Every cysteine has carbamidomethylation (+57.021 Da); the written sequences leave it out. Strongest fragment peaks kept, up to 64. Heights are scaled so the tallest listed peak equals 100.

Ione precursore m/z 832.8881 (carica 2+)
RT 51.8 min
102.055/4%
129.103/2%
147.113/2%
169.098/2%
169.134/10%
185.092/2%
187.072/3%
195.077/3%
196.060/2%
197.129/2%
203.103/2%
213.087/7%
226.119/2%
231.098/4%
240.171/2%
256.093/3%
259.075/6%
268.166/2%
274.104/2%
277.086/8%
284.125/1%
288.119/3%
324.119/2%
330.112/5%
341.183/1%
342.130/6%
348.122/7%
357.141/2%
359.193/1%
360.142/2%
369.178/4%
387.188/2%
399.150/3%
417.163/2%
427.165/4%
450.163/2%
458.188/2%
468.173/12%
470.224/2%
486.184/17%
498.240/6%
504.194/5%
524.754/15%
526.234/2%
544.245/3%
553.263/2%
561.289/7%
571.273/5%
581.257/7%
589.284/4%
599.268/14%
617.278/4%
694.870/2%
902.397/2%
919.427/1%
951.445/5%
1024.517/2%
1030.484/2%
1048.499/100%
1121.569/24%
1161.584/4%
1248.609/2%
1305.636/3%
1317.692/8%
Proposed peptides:
1) ETEGSIPPTETSMSAK - highly likely
PTMs: none
Elemental formula: C68H113N17O29S
Mass error: +0.3 ppm
Intensity explained: 58%
Organism: Homo sapiens
Residues the ladder does not order: E1-T2, P8-A15
Peak assignments: y1 +K at 147.113; y9 at 951.445; y10 +P at 1048.499; y10^2 at 524.754; y11 +I at 1161.584; y12 +S at 1248.609; y13 +G at 1305.636; b2 +ET at 231.098; b3 +E at 360.142; b4 +G at 417.163; b5 +S at 504.194; b6 +I at 617.278; y1-H2O at 129.103; y10-H2O at 1030.484; b2-H2O at 213.087; b3-H2O at 342.130; b4-H2O at 399.150; b5-H2O at 486.184; b6-H2O at 599.268; a1 at 102.055; a2 at 203.103; a6 at 589.284; int EG at 187.072; int EGS-H2O at 256.093; int EGS at 274.104; int TEG at 288.119; int EGSI at 387.188

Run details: Species of origin: Homo sapiens. The sample: material: cells; strain: 143B.TK- and its rho0 derivative (mixed); method: SILAC labelling, Q Exactive; silac mix: rho0 cells versus parental 143B.TK- cells. The digest was prepared with trypsin. MS2 fragmentation method: HCD.